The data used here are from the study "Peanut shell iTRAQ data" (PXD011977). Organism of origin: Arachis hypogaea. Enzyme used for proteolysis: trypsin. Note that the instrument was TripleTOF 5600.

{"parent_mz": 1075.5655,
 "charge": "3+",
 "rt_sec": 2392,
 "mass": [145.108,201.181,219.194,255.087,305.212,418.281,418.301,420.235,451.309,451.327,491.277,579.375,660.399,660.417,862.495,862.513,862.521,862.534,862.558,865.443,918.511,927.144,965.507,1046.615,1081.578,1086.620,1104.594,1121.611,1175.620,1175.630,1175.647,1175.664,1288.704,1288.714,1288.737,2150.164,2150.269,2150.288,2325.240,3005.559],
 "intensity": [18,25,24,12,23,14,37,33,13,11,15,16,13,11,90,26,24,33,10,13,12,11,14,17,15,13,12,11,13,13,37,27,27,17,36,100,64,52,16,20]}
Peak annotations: b1 +[+304.2054]-D 420.24, b2 +A 491.28, b6 965.51, b8 +VG 1121.61, b13 2+ 865.44, b15 +YK[+304.2054] 2325.24, b21 3005.56, tag ion 305.21
Rank 1: [+304.2054]-DAPMFVVGVNEHEYK[+304.2054]PELDIISN
Probability: 60%
Other candidates: none
Precursor neutral mass: 3223.675 Da